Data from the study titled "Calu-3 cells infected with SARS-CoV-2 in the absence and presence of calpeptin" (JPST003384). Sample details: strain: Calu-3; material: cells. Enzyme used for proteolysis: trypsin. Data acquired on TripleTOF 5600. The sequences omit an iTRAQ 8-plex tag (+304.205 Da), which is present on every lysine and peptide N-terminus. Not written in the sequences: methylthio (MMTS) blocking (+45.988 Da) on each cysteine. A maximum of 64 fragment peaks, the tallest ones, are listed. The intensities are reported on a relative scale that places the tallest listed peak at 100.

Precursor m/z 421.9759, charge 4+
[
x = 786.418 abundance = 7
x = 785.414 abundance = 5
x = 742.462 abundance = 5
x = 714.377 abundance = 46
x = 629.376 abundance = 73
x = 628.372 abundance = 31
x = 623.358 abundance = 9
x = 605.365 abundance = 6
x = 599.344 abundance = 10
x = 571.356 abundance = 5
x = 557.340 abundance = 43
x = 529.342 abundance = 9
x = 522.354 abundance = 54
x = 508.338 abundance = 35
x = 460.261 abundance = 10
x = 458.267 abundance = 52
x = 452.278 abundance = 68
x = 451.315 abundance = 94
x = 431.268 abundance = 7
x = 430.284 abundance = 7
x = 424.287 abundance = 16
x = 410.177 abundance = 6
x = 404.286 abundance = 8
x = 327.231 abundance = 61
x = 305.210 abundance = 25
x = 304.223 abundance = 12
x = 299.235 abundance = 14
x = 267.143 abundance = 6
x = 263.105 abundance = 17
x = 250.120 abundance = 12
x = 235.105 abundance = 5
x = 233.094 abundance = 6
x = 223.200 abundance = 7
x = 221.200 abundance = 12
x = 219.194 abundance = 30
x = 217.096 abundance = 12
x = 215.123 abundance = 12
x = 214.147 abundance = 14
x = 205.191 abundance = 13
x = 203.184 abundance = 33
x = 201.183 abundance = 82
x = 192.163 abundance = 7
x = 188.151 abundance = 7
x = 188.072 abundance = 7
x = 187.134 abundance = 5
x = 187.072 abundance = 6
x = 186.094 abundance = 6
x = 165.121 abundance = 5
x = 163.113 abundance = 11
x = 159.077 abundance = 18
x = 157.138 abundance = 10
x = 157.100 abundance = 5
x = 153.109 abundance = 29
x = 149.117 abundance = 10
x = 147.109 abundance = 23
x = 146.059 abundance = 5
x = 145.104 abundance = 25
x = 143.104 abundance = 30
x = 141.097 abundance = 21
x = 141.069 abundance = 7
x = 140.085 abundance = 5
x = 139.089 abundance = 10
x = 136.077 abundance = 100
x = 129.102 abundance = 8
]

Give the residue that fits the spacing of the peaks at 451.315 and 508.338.
With a residue mass of 57.021, glycine (G) matches the gap of 57.023.

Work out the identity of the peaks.
y1 451.315
y2 508.338
y3 623.358
y4 786.418
b1 452.278
b2 599.344
b3 714.377
b4 785.414
y3-18 605.365
a1 424.287
a2 571.356
imm. Y 136.077
cleaved tag 305.210

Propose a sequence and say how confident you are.
- FFDANYDGK 0.99

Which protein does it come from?
Microtubule-associated protein RP/EB family member 1 (MAPRE1, Q15691), residues 114 to 122; the same sequence is also encoded elsewhere (other genes: 1).

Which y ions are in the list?
y1, y2, y3 and y4.

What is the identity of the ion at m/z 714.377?
At m/z 714.377 the ion is b3, which denotes the first 3 residues (FFD), charge 1+.

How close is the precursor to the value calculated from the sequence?
With a calculated m/z of 421.9752, the error comes to +1.6 ppm.